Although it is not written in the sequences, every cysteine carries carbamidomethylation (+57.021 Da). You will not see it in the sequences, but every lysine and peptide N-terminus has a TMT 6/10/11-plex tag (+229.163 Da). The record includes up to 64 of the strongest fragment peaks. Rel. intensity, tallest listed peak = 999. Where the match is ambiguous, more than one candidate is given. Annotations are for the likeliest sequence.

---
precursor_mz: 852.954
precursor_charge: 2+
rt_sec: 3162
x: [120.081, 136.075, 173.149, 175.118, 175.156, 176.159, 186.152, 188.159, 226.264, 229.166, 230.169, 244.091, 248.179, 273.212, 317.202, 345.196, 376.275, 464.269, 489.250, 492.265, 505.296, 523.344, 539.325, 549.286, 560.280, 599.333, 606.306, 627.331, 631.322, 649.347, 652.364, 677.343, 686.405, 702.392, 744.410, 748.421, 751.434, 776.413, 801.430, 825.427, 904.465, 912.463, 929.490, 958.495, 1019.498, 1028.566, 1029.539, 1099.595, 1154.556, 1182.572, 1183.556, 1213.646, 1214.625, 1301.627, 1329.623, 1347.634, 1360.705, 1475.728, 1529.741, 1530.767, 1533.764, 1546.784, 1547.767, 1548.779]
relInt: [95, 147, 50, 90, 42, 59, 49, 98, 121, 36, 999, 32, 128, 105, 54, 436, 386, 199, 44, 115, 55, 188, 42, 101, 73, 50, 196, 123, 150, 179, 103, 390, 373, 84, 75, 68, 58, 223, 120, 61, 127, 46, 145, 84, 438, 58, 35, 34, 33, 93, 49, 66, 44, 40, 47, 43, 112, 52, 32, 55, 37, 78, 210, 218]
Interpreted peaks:
y1 376.275
y2 523.344
y3 686.405
y4 801.430
y5 929.490
y6 1028.566
y7 1099.595
y9 1213.646
y10 1360.705
b1 345.196
b2 492.265
b3 549.286
b4 606.306
b5 677.343
b6 776.413
b7 904.465
b8 1019.498
b10 1329.623
y5-NH3 912.463
a1 317.202
a2 464.269
a5 649.347
a6 748.421
a10 1301.627
int QD 244.091
imm F 120.081
imm Y 136.075
intact tag 230.169
Ranked matches: {"DFGGAVQDYFK": 0.99}
Modified residues: only the fixed ones; Molecular formula: C74[13C]8H119N15[15N]2O22; Calculated mass: 1703.8925 Da; Explained intensity: 66%; Backbone bonds with an ion: 10 of 10; Organism: Homo sapiens; Measured neutral mass: 1703.893 Da; Order taken from the database: none

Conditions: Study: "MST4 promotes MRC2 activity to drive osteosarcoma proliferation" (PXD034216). Sample from Homo sapiens. The sample: strain: SaOS-2; material: osteosarcoma cells; tmt mix: MST4 overexpression and empty vector control, three replicates each. Proteolytic enzyme: trypsin. Peptides were fragmented with HCD and the spectra were recorded on Orbitrap Fusion.